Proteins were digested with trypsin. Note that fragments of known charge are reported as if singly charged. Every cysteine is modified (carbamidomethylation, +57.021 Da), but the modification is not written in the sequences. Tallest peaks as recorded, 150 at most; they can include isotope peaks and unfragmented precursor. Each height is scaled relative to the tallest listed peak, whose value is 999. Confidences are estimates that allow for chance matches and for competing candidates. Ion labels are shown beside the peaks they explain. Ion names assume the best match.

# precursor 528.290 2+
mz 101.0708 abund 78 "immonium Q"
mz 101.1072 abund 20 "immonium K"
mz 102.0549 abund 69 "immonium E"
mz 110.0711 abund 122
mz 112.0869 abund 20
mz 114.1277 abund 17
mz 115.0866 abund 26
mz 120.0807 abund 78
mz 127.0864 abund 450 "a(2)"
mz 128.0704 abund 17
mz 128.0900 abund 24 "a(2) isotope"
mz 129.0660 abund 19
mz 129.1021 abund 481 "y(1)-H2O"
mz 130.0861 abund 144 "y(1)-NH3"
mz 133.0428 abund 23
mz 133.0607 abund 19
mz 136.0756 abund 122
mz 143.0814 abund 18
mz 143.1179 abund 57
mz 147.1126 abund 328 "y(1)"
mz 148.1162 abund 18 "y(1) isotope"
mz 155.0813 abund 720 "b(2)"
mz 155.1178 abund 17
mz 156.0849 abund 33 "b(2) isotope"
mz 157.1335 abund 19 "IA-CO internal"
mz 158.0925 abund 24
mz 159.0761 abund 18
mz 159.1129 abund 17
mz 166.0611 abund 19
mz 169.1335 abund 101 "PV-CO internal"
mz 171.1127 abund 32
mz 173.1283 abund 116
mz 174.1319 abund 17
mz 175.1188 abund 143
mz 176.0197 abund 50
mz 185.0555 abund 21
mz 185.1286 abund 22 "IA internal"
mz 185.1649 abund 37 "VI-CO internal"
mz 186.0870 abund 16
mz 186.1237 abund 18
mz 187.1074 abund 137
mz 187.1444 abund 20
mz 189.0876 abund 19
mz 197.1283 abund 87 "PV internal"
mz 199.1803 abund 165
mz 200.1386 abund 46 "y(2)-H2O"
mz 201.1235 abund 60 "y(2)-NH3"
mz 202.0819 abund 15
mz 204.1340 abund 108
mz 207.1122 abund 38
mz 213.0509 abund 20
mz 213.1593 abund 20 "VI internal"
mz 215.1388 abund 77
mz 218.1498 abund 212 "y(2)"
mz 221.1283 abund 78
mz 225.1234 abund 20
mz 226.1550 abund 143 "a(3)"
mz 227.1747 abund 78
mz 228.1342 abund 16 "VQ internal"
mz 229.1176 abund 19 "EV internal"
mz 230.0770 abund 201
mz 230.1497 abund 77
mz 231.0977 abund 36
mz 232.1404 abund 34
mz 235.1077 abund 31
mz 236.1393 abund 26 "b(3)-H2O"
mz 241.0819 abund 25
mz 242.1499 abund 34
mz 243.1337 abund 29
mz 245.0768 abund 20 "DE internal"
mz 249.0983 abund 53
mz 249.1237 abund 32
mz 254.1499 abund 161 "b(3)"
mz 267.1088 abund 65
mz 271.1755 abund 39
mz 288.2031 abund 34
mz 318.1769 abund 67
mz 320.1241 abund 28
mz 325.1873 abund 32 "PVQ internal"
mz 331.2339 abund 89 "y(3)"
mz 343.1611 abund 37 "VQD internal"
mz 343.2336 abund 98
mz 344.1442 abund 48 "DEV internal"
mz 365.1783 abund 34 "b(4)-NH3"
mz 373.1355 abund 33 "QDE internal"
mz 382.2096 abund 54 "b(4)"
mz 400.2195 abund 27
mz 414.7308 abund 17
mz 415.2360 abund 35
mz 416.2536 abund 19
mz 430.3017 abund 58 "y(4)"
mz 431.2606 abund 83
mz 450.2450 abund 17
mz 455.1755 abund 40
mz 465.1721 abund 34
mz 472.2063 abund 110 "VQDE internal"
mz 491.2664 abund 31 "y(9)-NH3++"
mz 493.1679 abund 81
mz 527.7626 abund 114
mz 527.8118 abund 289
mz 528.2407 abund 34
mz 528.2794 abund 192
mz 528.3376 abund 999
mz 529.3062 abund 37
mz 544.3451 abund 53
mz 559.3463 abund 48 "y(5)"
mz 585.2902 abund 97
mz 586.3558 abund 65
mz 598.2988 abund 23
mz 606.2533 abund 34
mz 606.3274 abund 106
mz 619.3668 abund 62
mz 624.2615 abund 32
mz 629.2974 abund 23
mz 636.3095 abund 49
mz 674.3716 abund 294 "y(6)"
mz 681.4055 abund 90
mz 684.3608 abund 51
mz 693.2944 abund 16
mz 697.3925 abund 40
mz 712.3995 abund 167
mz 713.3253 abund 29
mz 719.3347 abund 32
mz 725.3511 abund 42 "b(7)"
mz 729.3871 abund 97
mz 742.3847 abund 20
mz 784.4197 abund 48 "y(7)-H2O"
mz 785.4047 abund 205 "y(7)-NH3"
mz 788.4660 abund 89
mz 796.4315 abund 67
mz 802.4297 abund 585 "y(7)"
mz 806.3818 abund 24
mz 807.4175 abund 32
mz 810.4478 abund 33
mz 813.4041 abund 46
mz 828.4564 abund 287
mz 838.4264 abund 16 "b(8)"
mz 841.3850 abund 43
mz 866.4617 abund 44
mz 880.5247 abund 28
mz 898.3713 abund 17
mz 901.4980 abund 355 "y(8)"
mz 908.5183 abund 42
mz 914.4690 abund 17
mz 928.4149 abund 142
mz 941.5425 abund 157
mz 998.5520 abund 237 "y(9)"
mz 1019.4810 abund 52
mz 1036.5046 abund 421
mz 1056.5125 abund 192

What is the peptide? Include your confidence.
GPVQDEVIAK, 99%

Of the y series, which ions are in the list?
y1, y2, y3, y4, y5, y6, y7, y8 and y9.

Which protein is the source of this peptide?
Protein translocase subunit SecA (LOC104215612, A0A1U7VBM7, Nicotiana sylvestris), residues 668 to 677 (not unique: other genes encoding it, 2).

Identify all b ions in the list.
b2, b3, b4, b7 and b8.